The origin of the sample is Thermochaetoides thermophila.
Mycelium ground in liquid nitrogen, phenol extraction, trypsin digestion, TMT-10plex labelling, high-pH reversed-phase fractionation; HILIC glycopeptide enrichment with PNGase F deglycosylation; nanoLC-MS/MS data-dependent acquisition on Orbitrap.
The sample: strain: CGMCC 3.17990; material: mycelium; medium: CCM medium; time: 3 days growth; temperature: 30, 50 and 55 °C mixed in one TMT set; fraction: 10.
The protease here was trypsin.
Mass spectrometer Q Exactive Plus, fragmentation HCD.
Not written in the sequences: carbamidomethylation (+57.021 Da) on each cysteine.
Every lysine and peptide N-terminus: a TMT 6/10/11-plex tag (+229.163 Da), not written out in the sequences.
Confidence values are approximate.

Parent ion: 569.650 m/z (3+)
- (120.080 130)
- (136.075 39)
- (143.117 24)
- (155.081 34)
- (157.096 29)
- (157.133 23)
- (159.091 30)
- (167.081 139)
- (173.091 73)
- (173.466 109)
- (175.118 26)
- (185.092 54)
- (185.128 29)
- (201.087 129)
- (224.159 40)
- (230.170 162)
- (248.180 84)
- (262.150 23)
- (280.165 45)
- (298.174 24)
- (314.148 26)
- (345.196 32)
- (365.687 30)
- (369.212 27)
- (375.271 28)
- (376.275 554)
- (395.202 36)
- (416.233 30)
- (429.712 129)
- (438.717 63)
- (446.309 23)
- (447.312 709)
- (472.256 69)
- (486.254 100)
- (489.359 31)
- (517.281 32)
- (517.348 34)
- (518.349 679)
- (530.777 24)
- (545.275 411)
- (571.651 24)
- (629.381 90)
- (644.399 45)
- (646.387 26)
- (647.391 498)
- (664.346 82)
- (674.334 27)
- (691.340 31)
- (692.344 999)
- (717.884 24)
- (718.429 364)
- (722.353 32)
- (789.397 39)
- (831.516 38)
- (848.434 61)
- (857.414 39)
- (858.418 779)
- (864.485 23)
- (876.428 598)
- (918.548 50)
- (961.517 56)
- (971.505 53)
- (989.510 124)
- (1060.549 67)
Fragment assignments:
| m/z | ion |
|---|---|
| 376.275 | y1 |
| 447.312 | y2 |
| 224.159 | y2^2 |
| 518.349 | y3 |
| 647.391 | y4 |
| 718.429 | y5 |
| 831.516 | y6 |
| 918.548 | y7 |
| 345.196 | b1 |
| 416.233 | b2 |
| 545.275 | b3 |
| 692.344 | b4 |
| 789.397 | b5 |
| 876.428 | b6 |
| 989.510 | b7 |
| 1060.549 | b8 |
| 629.381 | y4-H2O |
| 674.334 | b4-H2O |
| 858.418 | b6-H2O |
| 971.505 | b7-H2O |
| 517.281 | a3 |
| 664.346 | a4 |
| 848.434 | a6 |
| 961.517 | a7 |
| 157.096 | int. PS-CO |
| 157.133 | int. LA-CO |
| 167.081 | int. PS-H2O |
| 173.091 | int. AE-CO |
| 185.092 | int. PS |
| 185.128 | int. LA |
| 201.087 | int. AE |
| 280.165 | int. PSL-H2O |
| 298.174 | int. PSL |
| 369.212 | int. PSLA |
| 120.080 | immonium F |
| 230.170 | tag ion |
Hits:
1) DAEFPSLAEAAK, 99%
Monoisotopic mass: 1705.9292 Da | Matched intensity: 86% | Bond coverage: 11 of 11 | Protein: Protein arginine N-methyltransferase (CTHT_0005770, G0RY83) | Protein positions: 333-344 | Organism: Chaetomium thermophilum